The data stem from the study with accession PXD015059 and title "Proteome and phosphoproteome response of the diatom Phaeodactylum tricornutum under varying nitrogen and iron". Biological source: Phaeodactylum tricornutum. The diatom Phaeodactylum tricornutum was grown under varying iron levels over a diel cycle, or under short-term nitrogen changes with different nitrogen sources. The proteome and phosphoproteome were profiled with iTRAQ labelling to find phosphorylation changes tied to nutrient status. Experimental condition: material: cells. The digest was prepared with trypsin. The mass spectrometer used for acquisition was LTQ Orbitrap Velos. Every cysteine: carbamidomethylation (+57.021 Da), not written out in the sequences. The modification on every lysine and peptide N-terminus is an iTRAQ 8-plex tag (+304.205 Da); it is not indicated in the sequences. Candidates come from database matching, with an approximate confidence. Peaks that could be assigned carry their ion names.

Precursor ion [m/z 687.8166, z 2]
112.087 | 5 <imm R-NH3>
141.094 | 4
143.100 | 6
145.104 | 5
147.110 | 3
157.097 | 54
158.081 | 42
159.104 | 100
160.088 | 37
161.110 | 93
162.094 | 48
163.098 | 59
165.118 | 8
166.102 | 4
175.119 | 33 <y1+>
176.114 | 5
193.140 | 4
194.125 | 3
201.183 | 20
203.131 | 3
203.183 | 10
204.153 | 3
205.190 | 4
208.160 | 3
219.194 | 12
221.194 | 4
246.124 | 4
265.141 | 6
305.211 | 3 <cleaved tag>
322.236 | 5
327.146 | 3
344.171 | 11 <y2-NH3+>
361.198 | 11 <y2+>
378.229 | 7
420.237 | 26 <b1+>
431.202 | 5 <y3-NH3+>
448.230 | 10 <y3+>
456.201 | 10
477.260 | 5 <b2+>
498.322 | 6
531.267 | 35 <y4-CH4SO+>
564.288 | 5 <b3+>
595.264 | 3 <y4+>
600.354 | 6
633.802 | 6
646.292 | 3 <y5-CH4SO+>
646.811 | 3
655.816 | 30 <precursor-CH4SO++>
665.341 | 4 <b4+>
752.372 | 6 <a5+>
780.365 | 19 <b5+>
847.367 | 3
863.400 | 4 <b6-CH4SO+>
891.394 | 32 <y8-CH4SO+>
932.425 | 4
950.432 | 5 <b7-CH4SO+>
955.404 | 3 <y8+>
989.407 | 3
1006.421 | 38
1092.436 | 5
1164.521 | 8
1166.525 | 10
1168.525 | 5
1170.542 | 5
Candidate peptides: {"DGSTDM[Oxidation]SWR": 0.90}
PTMs: oxidation on M6
Precursor error: -0.1 ppm
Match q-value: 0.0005
Protein's organism: Phaeodactylum tricornutum